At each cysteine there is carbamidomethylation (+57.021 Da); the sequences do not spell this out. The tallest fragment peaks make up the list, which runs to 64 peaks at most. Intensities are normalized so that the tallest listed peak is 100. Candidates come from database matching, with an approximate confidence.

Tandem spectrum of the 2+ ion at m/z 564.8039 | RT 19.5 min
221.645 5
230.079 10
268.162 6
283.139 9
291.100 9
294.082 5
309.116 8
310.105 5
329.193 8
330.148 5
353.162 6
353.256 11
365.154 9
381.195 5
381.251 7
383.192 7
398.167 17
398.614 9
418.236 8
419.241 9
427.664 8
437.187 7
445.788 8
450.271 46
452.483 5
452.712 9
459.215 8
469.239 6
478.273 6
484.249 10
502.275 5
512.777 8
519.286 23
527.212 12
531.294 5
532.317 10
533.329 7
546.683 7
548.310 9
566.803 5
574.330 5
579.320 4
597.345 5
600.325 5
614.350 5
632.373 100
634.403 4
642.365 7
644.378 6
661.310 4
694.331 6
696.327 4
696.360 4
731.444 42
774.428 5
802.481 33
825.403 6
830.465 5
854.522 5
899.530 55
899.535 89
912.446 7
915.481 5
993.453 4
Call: NDPAVITTAAR
Confidence in the match: very strong
Competing matches: none close
Molecular formula: C47H81N15O17; Monoisotopic mass: 1127.5935 Da; Explained intensity: 48%; Bonds covered: 6 of 10; Observed mass: 1127.593 Da; Order taken from the database: N1-D2, T8-R11
Identified fragments:
b2+ 230.079
b3-H2O+ 309.116
b3-NH3+ 310.105
int(PAVI) 381.251
int(DPAV) 383.192
b4+ 398.167
y4+ 418.236
y9++ 450.271
y5+ 519.286
y6-H2O+ 614.350
y6+ 632.373
b7-NH3+ 694.331
y7+ 731.444
y8+ 802.481
y9+ 899.530

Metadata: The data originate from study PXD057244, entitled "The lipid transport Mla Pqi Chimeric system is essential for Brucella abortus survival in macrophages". Sample: Brucella abortus. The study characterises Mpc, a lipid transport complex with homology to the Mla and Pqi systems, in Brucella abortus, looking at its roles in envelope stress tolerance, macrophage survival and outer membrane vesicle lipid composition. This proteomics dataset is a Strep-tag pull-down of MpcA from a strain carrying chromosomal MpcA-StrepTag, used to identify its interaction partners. Protein cleavage by trypsin. Instrument: timsTOF Pro.